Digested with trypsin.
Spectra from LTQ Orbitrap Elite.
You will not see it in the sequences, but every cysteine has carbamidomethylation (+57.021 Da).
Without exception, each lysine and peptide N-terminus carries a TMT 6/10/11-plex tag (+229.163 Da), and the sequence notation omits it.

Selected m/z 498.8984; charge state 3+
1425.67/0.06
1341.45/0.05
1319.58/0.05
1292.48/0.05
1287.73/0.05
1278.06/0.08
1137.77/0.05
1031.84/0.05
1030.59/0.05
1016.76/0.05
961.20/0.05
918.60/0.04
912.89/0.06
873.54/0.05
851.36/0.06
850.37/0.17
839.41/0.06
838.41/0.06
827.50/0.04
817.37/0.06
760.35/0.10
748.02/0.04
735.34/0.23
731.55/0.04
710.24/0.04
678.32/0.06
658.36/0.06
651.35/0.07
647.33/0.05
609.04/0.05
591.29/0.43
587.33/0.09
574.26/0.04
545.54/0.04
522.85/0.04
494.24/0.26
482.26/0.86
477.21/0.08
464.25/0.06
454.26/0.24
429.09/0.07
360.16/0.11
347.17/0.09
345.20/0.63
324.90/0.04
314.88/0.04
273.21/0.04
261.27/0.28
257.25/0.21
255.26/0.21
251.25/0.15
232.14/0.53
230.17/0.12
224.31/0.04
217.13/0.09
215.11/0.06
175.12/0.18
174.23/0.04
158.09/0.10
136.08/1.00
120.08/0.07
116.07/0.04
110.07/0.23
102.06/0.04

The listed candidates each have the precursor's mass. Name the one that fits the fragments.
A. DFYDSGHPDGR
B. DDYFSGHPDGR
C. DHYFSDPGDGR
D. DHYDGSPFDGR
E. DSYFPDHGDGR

D = DHYDGSPFDGR.

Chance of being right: 0.99
Ion assignments: 110.07 = H immonium, 120.08 = F immonium, 136.08 = Y immonium, 158.09 = y1-NH3, 175.12 = y1, 215.11 = y2-NH3, 230.17 = tag ion, 232.14 = y2, 345.20 = b1, 347.17 = y3, 360.16 = internal-PFD, 454.26 = a2, 464.25 = b2-H2O, 477.21 = y4-NH3, 482.26 = b2, 494.24 = y4, 574.26 = y5-NH3, 591.29 = y5, 678.32 = y6, 735.34 = y7, 760.35 = b4, 817.37 = b5, 850.37 = y8